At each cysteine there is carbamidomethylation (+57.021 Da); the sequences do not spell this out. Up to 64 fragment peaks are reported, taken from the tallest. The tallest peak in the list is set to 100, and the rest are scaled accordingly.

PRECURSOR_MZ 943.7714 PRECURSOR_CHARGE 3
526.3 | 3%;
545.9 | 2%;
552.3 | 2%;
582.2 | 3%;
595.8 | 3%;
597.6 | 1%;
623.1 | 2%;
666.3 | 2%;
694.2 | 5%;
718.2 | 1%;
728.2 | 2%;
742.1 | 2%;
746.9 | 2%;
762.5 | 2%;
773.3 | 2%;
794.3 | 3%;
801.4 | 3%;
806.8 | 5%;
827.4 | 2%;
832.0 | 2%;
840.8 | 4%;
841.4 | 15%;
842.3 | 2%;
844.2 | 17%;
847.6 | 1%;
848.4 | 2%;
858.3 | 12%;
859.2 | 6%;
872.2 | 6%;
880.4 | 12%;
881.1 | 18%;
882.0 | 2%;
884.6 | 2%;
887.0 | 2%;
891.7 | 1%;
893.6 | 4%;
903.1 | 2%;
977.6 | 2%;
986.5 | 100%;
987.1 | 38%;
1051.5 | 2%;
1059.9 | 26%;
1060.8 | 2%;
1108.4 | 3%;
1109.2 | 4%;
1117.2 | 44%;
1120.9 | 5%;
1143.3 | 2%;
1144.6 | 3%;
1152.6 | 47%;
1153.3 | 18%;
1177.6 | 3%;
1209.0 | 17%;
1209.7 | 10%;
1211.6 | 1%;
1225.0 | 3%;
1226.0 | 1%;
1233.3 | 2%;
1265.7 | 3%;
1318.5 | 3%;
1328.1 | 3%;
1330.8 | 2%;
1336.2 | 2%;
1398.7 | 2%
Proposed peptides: {"VAELLANM[+15.9949]PDPTQDEVRGDEEE[+14.0157]GER": 0.20, "VAELLANM[+15.9949]PDPTQDEVRGDE[+14.0157]EEGER": 0.20, "VAELLANM[+15.9949]PDPTQDEVRGDEE[+14.0157]EGER": 0.20, "VAELLANM[+15.9949]PDPTQDEVRGDEEEGE[+14.0157]R": 0.20}
Taxon: Mus musculus; Observed mass: 2828.292 Da
Explained peaks, taking the likeliest candidate:
526.3 | 3% b5;
545.9 | 2% y9^2;
552.3 | 2% none;
582.2 | 3% none;
595.8 | 3% none;
597.6 | 1% none;
623.1 | 2% none;
666.3 | 2% none;
694.2 | 5% none;
718.2 | 1% none;
728.2 | 2% none;
742.1 | 2% none;
746.9 | 2% none;
762.5 | 2% y6;
773.3 | 2% none;
794.3 | 3% none;
801.4 | 3% none;
806.8 | 5% none;
827.4 | 2% none;
832.0 | 2% none;
840.8 | 4% none;
841.4 | 15% b8-NH3;
842.3 | 2% b8-NH3 isotope;
844.2 | 17% y22^3;
847.6 | 1% none;
848.4 | 2% none;
858.3 | 12% b8;
859.2 | 6% b8 isotope;
872.2 | 6% none;
880.4 | 12% y15^2;
881.1 | 18% none;
882.0 | 2% none;
884.6 | 2% none;
887.0 | 2% none;
891.7 | 1% none;
893.6 | 4% none;
903.1 | 2% none;
977.6 | 2% none;
986.5 | 100% y17^2;
987.1 | 38% none;
1051.5 | 2% none;
1059.9 | 26% y18^2;
1060.8 | 2% none;
1108.4 | 3% none;
1109.2 | 4% none;
1117.2 | 44% y19^2;
1120.9 | 5% none;
1143.3 | 2% none;
1144.6 | 3% none;
1152.6 | 47% y20^2;
1153.3 | 18% none;
1177.6 | 3% none;
1209.0 | 17% y21^2;
1209.7 | 10% none;
1211.6 | 1% none;
1225.0 | 3% none;
1226.0 | 1% none;
1233.3 | 2% none;
1265.7 | 3% y22^2;
1318.5 | 3% y11;
1328.1 | 3% b24^2;
1330.8 | 2% none;
1336.2 | 2% none;
1398.7 | 2% none

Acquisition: Species: Mus musculus. Conditions of this sample: material: heart ventricle lysate. The protease here was trypsin. Precursors were fragmented using CID; instrument: LTQ Orbitrap Discovery. Low-resolution MS/MS; allow 0.5 m/z on fragment masses.